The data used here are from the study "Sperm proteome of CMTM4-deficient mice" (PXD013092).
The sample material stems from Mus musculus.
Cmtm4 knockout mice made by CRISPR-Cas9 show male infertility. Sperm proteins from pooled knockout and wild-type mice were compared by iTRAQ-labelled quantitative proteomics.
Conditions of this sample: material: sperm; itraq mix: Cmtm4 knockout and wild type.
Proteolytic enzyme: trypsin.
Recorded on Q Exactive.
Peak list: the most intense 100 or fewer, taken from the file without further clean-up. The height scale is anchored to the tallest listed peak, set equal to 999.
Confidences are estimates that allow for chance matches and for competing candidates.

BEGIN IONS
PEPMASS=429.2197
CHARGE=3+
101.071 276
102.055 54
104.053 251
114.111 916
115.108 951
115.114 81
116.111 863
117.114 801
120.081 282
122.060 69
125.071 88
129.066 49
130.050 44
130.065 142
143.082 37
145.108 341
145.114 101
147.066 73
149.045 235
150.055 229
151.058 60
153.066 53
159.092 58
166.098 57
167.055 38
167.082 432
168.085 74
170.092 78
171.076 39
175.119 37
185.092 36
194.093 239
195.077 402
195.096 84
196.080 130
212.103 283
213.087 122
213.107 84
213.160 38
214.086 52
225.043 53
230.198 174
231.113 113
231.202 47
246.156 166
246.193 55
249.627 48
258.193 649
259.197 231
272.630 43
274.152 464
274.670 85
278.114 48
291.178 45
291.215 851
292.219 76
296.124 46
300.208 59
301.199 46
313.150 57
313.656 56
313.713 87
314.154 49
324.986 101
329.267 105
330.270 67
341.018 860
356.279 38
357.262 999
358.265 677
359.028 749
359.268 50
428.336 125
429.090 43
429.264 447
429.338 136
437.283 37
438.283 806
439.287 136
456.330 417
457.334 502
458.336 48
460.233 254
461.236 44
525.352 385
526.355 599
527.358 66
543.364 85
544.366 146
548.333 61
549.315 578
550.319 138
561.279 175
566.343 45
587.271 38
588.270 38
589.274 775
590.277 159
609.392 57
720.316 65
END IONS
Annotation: y1 (291.215), y2 (438.283), y3 (566.343), b1 (274.152), b2 (460.233), b3 (589.274), b4 (720.316), y3-18 (548.333), y3-17 (549.315), a1 (246.156), a3 (561.279), Imm-Q (101.071), Imm-E (102.055), Imm-M (104.053), Imm-F (120.081), Imm-W (159.092), tag ion (145.108), tag reporter (114.111), tag reporter (115.108), tag reporter (115.114), tag reporter (116.111), tag reporter (117.114), y1 13C (292.219), y2 13C (439.287), b2 13C (461.236), y3-17 13C (550.319), b3 13C (590.277)
Suggested sequence: (itraq4)-EWEMQFK(itraq4) (0.99)
PTMs: an iTRAQ 4-plex tag on the N-terminus and an iTRAQ 4-plex tag on K7; Formula: C54[13C]6H88N12[15N]2O15S; Theoretical neutral mass: 1284.6416 Da; Precursor error: -3.4 ppm; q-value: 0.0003; Protein: Membrane-associated progesterone receptor component 2 (Pgrmc2, Q80UU9); Organism: Mus musculus; Precursor neutral mass: 1284.637 Da; Order not shown by the fragments: none